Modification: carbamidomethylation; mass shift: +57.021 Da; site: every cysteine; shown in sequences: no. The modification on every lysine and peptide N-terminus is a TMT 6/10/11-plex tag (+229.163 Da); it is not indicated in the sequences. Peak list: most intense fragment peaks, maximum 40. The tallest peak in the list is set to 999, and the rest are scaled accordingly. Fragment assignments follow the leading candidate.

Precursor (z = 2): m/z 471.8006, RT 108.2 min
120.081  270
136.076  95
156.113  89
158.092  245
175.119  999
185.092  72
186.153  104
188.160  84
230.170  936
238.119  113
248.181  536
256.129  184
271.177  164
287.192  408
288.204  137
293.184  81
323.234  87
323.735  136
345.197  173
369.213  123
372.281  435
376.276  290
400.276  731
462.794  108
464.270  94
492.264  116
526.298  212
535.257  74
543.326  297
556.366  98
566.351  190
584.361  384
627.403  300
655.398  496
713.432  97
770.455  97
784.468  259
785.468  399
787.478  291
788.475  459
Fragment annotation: 175.119 -> y1, 288.204 -> y2, 543.326 -> y5, 287.192 -> b1, 400.276 -> b2, 584.361 -> b4, 655.398 -> b5, 158.092 -> y1-NH3, 271.177 -> y2-NH3, 526.298 -> y5-NH3, 566.351 -> b4-H2O, 372.281 -> a2, 556.366 -> a4, 627.403 -> a5, 462.794 -> parent-H2O 2+, 185.092 -> internal PS, 238.119 -> internal PSA-H2O, 256.129 -> internal PSA, 369.213 -> internal IPSA, 230.170 -> intact tag
Top candidate: GIPSALR
How sure: 50%
Competing matches: GLPSALR (50%)
Leucine and isoleucine cannot be told apart here.

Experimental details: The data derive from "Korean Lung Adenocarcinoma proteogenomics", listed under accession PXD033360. The specimen is from Homo sapiens. Conditions of this sample: material: lung tissue; clinical group: never-smoker lung adenocarcinoma without EGFR or ALK alteration; extract: tryptic peptides, high-pH reversed-phase fraction, global proteome; fraction: 4. The protease used was trypsin. Note that the data were acquired on Q Exactive with HCD fragmentation.